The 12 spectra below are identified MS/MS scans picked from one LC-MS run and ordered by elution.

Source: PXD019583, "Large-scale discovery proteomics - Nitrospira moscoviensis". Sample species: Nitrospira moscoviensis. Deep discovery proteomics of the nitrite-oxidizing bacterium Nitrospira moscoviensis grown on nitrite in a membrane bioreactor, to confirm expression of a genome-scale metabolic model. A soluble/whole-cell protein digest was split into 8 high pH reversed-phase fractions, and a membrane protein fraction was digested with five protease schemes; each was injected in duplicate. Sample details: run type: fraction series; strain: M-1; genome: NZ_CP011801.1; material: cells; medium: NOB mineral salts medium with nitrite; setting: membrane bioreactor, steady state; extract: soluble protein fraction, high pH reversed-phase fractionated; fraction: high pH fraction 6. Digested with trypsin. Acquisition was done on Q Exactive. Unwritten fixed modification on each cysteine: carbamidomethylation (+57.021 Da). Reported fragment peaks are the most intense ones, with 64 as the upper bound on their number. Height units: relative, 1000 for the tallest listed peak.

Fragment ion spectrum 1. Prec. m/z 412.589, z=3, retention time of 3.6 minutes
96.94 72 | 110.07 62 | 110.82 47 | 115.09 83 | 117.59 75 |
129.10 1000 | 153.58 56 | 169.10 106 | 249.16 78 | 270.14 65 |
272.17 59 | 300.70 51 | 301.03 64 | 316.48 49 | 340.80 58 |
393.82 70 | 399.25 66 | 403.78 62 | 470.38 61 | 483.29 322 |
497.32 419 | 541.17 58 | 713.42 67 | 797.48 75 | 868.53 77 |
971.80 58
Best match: AAKPATAKPKPR
Estimated confidence: probable, 90%
From protein: Acyl carrier protein (acpP, A0A0K2GBD2)
What each peak is: {"y2": 272.17, "y4": 497.32, "y4 2+": 249.16, "y7": 797.48, "y7 2+": 399.25, "y8": 868.53, "y9 2+": 483.29, "a2": 115.09, "internal PAT": 270.14}

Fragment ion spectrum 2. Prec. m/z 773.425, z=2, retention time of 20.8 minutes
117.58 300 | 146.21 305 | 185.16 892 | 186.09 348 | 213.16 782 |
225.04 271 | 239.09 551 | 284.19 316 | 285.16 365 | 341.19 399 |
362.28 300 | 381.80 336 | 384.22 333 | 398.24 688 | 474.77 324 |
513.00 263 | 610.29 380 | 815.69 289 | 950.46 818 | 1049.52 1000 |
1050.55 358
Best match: VLANVVSSQHAVHGK
Estimated confidence: probable, 90%
From protein: tRNA N6-adenosine threonylcarbamoyltransferase (gcp, A0A0K2GC22)
What each peak is: {"y3": 341.19, "b2": 213.16, "b3": 284.19, "b4": 398.24, "a2": 185.16, "internal ANV": 285.16, "internal ANVV": 384.22}

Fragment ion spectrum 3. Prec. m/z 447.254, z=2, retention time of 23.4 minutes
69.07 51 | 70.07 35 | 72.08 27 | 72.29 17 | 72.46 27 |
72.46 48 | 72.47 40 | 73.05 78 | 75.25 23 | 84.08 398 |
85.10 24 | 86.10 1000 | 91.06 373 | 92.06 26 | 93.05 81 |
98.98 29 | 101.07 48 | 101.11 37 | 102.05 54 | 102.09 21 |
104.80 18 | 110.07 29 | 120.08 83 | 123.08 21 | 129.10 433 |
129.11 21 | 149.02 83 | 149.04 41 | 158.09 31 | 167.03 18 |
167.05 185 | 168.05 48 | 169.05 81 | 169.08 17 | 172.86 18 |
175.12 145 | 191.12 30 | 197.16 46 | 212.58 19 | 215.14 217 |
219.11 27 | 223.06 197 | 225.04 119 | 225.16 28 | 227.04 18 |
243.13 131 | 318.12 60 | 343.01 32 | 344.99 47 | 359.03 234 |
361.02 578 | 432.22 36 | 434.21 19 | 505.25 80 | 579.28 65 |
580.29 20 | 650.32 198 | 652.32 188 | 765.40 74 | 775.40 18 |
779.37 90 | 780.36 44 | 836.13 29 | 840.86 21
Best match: KLFAVCR
Estimated confidence: secure, 99%
From protein: Peptide chain release factor 3 (prfC, A0A0K2GBV2)
What each peak is: {"y1": 175.12, "y3": 434.21, "y4": 505.25, "y5": 652.32, "y6": 765.40, "y1-NH3": 158.09, "y2-NH3": 318.12, "b2-NH3": 225.16, "a1": 101.11, "Imm-V": 72.08, "Imm-K-NH3": 84.08, "Imm-L/I": 86.10, "Imm-F": 120.08, "Imm-R": 129.11}

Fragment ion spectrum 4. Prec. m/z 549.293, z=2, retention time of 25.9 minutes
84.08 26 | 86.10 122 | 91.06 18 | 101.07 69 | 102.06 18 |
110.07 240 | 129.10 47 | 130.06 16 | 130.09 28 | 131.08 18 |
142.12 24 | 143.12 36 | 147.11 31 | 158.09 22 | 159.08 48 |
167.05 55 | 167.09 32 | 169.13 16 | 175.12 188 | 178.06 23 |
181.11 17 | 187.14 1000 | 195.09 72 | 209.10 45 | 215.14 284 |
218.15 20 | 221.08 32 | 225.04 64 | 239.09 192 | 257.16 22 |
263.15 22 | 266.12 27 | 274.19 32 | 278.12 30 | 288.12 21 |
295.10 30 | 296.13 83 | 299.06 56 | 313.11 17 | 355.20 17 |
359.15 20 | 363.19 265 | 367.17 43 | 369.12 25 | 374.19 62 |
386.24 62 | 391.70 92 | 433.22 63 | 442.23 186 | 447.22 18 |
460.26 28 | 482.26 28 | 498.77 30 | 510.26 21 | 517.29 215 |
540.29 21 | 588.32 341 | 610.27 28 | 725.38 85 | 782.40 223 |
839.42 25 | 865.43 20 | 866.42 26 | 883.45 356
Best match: TLTGHAGWVR
Estimated confidence: secure, 99%
From protein: Uncharacterized protein (NITMOv2_3628, A0A0K2GGD6)
What each peak is: {"y1": 175.12, "y2": 274.19, "y3": 460.26, "y4": 517.29, "y5": 588.32, "y6": 725.38, "y6 2+": 363.19, "y7": 782.40, "y7 2+": 391.70, "y8": 883.45, "y8 2+": 442.23, "y9 2+": 498.77, "b2": 215.14, "b5": 510.26, "y1-NH3": 158.09, "y2-NH3": 257.16, "y8-H2O": 865.43, "y8-NH3": 866.42, "y8-H2O 2+": 433.22, "b4-H2O": 355.20, "a2": 187.14, "prec-H2O 2+": 540.29, "internal TG-CO": 131.08, "internal TG": 159.08, "internal GH-CO": 167.09, "internal HA-CO": 181.11, "internal GH": 195.09, "internal HA": 209.10, "internal GHA": 266.12, "internal TGH-H2O": 278.12, "internal TGH": 296.13, "internal TGHA": 367.17, "Imm-L/I": 86.10, "Imm-H": 110.07}

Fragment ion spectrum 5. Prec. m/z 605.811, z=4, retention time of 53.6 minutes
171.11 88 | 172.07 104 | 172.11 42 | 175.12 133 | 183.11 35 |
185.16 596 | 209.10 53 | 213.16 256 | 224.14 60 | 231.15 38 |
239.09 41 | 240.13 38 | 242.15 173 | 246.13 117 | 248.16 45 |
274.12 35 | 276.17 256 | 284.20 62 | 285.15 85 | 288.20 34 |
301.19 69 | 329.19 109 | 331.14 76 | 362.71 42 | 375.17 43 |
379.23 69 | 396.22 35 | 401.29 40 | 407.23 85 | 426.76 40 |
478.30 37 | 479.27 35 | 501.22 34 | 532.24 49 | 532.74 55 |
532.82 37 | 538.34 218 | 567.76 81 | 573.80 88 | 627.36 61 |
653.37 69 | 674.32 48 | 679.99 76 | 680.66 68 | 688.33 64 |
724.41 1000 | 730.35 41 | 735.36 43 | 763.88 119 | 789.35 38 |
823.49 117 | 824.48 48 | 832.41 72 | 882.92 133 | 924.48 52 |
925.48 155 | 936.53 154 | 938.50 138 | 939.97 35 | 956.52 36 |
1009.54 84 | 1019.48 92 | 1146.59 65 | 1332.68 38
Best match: LVAVCLTHGHADHADGLDHLLR
Estimated confidence: secure, 99%
From protein: Putative Hydrolase with N-terminal DNA-binding domain (NITMOv2_4601, A0A0K2GJ50)
What each peak is: {"y1": 175.12, "y2": 288.20, "y3": 401.29, "y4": 538.34, "y5": 653.37, "y7": 823.49, "y8": 938.50, "y9": 1009.54, "y10": 1146.59, "y10 2+": 573.80, "y12": 1332.68, "y13 2+": 735.36, "y14 2+": 763.88, "y15 2+": 832.41, "y16 2+": 882.92, "y18 2+": 1019.48, "y18 3+": 679.99, "b2": 213.16, "b3": 284.20, "a2": 185.16, "internal AVC": 331.14, "internal CLT": 375.17}

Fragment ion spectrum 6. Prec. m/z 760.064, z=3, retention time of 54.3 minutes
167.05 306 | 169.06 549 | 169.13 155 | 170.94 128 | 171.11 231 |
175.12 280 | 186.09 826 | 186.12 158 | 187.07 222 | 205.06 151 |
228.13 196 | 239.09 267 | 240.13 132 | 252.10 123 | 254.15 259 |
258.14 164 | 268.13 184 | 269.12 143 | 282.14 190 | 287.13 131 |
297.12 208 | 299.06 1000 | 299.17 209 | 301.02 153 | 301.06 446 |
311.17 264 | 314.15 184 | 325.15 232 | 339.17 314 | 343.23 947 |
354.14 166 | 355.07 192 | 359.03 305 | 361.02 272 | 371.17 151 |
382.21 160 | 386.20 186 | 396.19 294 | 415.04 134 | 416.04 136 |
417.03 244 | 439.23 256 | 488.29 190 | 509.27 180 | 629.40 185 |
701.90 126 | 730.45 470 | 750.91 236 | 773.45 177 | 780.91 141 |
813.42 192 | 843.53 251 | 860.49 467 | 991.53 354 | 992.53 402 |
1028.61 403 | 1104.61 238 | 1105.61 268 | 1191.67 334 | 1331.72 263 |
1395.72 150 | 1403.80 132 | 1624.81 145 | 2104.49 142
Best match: GQQGIGISAAGM[Oxidation]YGQLTTGKPVK
Estimated confidence: secure, 99%
From protein: Type 2 DNA topoisomerase 6 subunit B (top6B, A0A0K2GCK6)
What each peak is: {"y3": 343.23, "y6": 629.40, "y7": 730.45, "y8": 843.53, "y10": 1028.61, "y11": 1191.67, "y13": 1395.72, "y16": 1624.81, "b2": 186.09, "b3": 314.15, "b4": 371.17, "y13-CH4SO": 1331.72, "b2-NH3": 169.06, "b3-NH3": 297.12, "b4-NH3": 354.14, "internal GIG": 228.13, "internal GIS-H2O": 240.13, "internal GIS": 258.14, "internal QGI": 299.17}

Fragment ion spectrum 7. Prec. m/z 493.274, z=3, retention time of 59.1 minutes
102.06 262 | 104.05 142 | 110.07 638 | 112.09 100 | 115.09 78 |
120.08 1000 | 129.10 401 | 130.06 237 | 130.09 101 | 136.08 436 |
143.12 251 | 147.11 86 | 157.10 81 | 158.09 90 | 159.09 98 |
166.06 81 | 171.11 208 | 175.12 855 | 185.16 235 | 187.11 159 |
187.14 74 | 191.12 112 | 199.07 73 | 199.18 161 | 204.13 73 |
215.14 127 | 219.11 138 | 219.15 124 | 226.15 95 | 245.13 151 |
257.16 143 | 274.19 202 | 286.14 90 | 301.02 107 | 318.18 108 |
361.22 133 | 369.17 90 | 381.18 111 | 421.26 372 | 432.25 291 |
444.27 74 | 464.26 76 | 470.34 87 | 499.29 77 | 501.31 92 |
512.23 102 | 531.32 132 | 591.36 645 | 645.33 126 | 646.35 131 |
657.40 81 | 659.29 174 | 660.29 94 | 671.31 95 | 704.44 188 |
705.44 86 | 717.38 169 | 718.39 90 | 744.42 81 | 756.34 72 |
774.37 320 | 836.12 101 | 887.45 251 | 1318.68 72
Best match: KPFANSELVAFVR
Estimated confidence: secure, 99%
From protein: Putative Response Regulator (NITMOv2_3668, A0A0K2GGH4)
What each peak is: {"y1": 175.12, "y2": 274.19, "y3": 421.26, "y5": 591.36, "y6": 704.44, "b2": 226.15, "b4": 444.27, "b6": 645.33, "b7": 774.37, "b8": 887.45, "y1-NH3": 158.09, "y2-NH3": 257.16, "Imm-E": 102.06, "Imm-R-NH3": 112.09, "Imm-F": 120.08}
Probable co-eluting peptide: HSGVMFVADVAVSR [z=3] - y3 361.22, y4 432.25, b5 512.23, y5 531.32, y6 646.35, b6 659.29, y7 717.38

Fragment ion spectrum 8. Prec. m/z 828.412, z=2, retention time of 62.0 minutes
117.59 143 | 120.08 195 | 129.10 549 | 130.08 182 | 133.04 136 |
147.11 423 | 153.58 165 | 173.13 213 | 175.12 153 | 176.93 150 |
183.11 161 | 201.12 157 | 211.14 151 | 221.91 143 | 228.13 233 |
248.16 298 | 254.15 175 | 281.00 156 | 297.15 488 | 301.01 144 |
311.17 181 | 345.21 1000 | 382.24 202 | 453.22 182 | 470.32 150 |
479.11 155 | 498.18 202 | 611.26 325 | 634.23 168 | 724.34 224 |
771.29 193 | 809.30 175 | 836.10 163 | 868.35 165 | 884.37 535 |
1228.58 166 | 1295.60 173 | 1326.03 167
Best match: AGVSICIDNMHIPTK
Estimated confidence: probable, 90%
From protein: DNA-directed RNA polymerase subunit beta' (rpoC, A0A0K2G9J9)
What each peak is: {"y1": 147.11, "y2": 248.16, "y3": 345.21, "y10": 1228.58, "b3": 228.13, "y1-H2O": 129.10, "y1-NH3": 130.08, "b4-H2O": 297.15, "internal DNMH": 498.18, "Imm-C(cam)": 133.04}

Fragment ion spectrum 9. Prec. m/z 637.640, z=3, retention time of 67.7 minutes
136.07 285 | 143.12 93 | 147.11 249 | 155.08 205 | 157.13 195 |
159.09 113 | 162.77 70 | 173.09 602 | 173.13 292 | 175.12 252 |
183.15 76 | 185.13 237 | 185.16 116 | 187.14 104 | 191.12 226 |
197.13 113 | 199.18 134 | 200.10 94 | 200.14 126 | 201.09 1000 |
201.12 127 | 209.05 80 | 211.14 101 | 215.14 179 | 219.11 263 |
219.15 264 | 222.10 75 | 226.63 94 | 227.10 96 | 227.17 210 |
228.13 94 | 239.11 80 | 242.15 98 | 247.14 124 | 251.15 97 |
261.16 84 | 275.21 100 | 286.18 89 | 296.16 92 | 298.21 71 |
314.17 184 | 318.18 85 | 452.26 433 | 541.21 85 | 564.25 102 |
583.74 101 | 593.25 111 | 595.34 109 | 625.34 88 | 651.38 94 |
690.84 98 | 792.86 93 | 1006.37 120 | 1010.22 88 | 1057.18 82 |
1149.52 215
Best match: AEIAFVMDMHDFSAAKK
Estimated confidence: probable, 90%
From protein: MPN domain-containing protein (NITMOv2_2403, A0A0K2GCZ1)
What each peak is: {"y1": 147.11, "y2": 275.21, "y6": 651.38, "y10": 1149.52, "b2": 201.09, "b3": 314.17, "b3-H2O": 296.16, "b10-H2O 2+": 564.25, "a2": 173.09, "a3": 286.18, "internal AFV": 318.18}

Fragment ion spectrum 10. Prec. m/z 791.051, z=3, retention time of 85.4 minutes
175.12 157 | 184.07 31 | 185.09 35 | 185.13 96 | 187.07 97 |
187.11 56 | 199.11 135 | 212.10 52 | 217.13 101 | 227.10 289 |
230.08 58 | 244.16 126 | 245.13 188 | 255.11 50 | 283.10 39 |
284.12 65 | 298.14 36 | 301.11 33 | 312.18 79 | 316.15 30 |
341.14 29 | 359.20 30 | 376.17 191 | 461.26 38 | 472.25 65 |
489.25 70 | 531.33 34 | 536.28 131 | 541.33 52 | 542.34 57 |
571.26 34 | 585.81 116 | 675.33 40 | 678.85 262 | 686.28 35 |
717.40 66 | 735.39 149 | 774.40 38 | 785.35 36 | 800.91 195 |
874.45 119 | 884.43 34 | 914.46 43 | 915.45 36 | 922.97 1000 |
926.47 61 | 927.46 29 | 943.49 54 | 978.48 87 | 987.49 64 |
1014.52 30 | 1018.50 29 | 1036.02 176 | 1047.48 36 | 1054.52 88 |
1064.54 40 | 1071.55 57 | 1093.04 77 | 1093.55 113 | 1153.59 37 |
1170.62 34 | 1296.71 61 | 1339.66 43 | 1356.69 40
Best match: ADGGPEPFMIWVGAPEGESIRR
Estimated confidence: secure, 99%
From protein: BFN domain-containing protein (NITMOv2_1763, A0A0K2GB60)
What each peak is: {"y1": 175.12, "y4": 531.33, "y6": 717.40, "y6 2+": 359.20, "y8": 943.49, "y8 2+": 472.25, "y10": 1071.55, "y10 2+": 536.28, "y11": 1170.62, "y11 2+": 585.81, "y12": 1356.69, "y12 2+": 678.85, "y13 2+": 735.39, "y14 2+": 800.91, "y15 2+": 874.45, "y16 2+": 922.97, "y17 2+": 987.49, "y18 2+": 1036.02, "y19 2+": 1064.54, "y20 2+": 1093.04, "b2": 187.07, "b4": 301.11, "y8-NH3": 926.47, "y10-NH3": 1054.52, "y11-NH3": 1153.59, "y12-NH3": 1339.66, "y16-NH3 2+": 914.46, "y17-H2O 2+": 978.48, "b4-H2O": 283.10, "internal PE-CO": 199.11, "internal GGP": 212.10, "internal PF-CO": 217.13, "internal PE": 227.10, "internal DGG": 230.08, "internal PF": 245.13, "internal GPE": 284.12, "internal APE": 298.14, "internal GGPE": 341.14, "internal PFM": 376.17, "internal PFMI": 489.25, "internal PFMIW": 675.33, "internal PFMIWV": 774.40, "y20 2+ 13C": 1093.55}

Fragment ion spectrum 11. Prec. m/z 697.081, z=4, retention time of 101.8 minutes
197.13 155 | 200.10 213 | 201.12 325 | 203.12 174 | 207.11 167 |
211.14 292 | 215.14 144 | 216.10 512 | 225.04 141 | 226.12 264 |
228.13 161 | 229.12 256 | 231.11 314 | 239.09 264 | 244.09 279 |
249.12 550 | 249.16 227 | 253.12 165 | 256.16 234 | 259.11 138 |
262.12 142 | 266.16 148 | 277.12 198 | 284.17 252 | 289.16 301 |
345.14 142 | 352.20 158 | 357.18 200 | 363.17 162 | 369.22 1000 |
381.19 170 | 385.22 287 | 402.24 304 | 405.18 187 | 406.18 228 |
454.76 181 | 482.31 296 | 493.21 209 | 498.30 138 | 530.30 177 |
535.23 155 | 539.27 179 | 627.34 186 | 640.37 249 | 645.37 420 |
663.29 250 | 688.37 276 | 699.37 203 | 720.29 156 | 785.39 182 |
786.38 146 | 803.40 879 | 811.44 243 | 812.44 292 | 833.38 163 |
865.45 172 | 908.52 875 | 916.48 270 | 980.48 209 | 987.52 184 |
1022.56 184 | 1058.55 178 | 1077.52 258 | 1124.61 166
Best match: EFFSSSQLSQFMDQTNPLAEITHK
Estimated confidence: probable, 90%
From protein: DNA-directed RNA polymerase subunit beta (rpoB, A0A0K2GAJ6)
What each peak is: {"y2": 284.17, "y3": 385.22, "y4": 498.30, "y5": 627.34, "y8": 908.52, "y8 2+": 454.76, "y9": 1022.56, "b2": 277.12, "y2-H2O": 266.16, "b2-H2O": 259.11, "b3-H2O": 406.18, "b4-H2O": 493.21, "a2": 249.12, "internal DQT": 345.14, "internal ITH": 352.20, "internal SQF": 363.17}
Probable co-eluting peptide: GFGFVEMSSDSEAQAAIAALNGTQLGGR [z=4] - b3 262.12, y3 289.16, y4 402.24, y5 530.30, y7 688.37

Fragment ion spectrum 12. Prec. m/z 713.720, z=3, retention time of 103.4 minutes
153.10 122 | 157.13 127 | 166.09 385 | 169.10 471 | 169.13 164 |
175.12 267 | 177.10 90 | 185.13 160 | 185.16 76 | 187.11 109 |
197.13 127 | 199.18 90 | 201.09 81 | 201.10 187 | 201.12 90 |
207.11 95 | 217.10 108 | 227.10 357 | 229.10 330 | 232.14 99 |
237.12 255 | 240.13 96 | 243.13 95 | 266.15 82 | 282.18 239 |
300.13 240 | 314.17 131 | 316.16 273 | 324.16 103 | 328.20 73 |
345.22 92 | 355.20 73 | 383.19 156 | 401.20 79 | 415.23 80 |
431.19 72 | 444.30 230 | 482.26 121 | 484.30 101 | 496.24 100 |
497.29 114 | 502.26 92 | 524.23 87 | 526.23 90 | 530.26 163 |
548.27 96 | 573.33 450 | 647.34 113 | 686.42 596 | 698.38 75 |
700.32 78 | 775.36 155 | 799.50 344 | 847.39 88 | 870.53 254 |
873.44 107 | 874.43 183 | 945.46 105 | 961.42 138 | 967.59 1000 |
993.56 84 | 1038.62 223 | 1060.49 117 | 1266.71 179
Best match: FSVVDVPEPMAPAIIEVLGR
Estimated confidence: secure, 99%
From protein: DEAD-box ATP-dependent RNA helicase RhpA (deaD, A0A0K2GCU7)
What each peak is: {"y1": 175.12, "y2": 232.14, "y3": 345.22, "y4": 444.30, "y5": 573.33, "y6": 686.42, "y7": 799.50, "y8": 870.53, "y9": 967.59, "y9 2+": 484.30, "y10": 1038.62, "y12": 1266.71, "y13 2+": 698.38, "b5": 548.27, "b6": 647.34, "b8": 873.44, "y3-NH3": 328.20, "b2-H2O": 217.10, "b3-H2O": 316.16, "b4-H2O": 415.23, "b5-H2O": 530.26, "a2": 207.11, "internal AI-CO": 157.13, "internal AP": 169.10, "internal VP-CO": 169.13, "internal AI": 185.13, "internal SV": 187.11, "internal VP": 197.13, "internal PM-CO": 201.10, "internal PE": 227.10, "internal PM": 229.10, "internal APA": 240.13, "internal IE": 243.13, "internal PAI": 282.18, "internal PMA": 300.13, "internal VVD": 314.17, "internal PEP": 324.16, "internal SVVD": 401.20, "internal PEPMA": 526.23}